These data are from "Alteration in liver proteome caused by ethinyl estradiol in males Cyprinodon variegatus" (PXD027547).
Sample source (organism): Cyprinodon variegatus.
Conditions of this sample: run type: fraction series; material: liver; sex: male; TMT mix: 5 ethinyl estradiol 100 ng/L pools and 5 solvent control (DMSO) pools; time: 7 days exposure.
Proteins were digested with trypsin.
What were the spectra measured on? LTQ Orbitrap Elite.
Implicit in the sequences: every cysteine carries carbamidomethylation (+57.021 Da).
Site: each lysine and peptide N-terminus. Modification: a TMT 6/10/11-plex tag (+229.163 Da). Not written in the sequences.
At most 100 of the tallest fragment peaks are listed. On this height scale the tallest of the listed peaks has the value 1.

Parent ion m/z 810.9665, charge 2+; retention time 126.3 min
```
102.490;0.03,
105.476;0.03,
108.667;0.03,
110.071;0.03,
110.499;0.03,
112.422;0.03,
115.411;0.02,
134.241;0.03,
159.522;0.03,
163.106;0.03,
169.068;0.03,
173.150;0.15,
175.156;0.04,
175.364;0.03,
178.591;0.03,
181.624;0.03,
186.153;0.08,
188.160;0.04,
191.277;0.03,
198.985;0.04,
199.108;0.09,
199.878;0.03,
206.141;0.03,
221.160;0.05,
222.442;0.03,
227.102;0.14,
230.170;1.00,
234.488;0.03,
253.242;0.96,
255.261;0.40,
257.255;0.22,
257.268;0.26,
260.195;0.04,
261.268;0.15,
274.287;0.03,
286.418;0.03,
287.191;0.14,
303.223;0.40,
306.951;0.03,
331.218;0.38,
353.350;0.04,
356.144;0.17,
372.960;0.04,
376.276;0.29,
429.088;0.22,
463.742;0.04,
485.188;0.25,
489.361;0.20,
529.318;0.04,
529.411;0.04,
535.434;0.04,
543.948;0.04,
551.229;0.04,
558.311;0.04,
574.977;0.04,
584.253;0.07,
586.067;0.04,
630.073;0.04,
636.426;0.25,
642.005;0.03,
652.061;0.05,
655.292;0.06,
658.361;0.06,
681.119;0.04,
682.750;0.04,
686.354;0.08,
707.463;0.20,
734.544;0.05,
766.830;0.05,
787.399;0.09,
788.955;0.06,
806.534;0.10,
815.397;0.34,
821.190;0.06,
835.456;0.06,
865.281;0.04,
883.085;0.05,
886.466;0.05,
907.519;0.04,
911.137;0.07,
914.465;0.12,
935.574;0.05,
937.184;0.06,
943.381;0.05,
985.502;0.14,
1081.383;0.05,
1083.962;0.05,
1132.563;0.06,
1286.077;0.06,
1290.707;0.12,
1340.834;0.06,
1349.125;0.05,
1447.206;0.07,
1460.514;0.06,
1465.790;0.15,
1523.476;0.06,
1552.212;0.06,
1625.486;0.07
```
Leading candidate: TPEEEVAFLK
Match probability: 99%
Modifications: only the fixed ones
Calculated monoisotopic mass: 1619.9176 Da
Explained intensity: 45%
Bonds covered: 7 of 9
Observed mass: 1619.918 Da
Ions assigned:
cleaved tag	230.170
a1	303.223
b1	331.218
internal PEE	356.144
y1	376.276
internal PEEE	485.188
y2	489.361
a3	529.318
internal PEEEV	584.253
y3	636.426
internal PEEEVA	655.292
a4	658.361
b4	686.354
y4	707.463
a5	787.399
y5	806.534
b5	815.397
a6	886.466
b6	914.465
y6	935.574
b7	985.502
b8	1132.563
y9	1290.707